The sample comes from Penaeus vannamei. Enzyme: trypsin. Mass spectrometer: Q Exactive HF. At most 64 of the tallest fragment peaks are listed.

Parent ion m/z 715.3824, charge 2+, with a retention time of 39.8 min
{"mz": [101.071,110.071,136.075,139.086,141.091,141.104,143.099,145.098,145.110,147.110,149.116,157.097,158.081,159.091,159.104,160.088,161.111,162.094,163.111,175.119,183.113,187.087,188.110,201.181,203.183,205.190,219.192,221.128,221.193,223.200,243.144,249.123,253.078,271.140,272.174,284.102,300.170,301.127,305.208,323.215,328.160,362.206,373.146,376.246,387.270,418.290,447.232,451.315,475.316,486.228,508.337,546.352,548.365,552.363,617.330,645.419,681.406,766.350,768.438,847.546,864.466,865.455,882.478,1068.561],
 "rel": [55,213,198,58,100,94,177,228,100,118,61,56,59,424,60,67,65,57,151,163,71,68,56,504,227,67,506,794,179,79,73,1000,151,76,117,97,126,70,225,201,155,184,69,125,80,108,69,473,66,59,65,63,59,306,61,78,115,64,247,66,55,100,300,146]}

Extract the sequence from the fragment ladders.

The precursor sits at m/z 715.3824 with charge 2+, so the neutral mass is 1428.750 Da.

From the C-terminus, the y series, with water plus one proton (19.018) as its origin:
y1 451.315: +432.297 = K(+304.21)
y2 552.363: +101.048 = T
y3 681.406: +129.043 = E
y4 768.438: +87.032 = S
y5 882.478: +114.040 = N
y6 1068.561: +186.083 = W
MH+ - last y ion: 361.20 = residues left unassigned

Beginning at a proton (1.007), read the b ions from the N-terminus:
b2 249.123: +248.116 = a mass that would fit F + T
b3 362.206: +113.083 = L/I

What the steps support is <248.116>LWNSETK(itraq8); they leave the rest open. Mass does not tell L from I, so L stands for either.

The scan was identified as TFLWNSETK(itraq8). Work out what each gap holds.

248.116: TF, 248.116 by calculation
Whole peptide: calculated 1428.756 Da, measured 1428.750.

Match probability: 99%
Interpreted peaks:
159.091: Imm-W
221.128: a2+
249.123: b2+
272.174: internal LW-CO
300.170: internal LW
301.127: internal WN
362.206: b3+
451.315: y1+
552.363: y2+
681.406: y3+
768.438: y4+
864.466: y5-H2O+
865.455: y5-NH3+
882.478: y5+
1068.561: y6+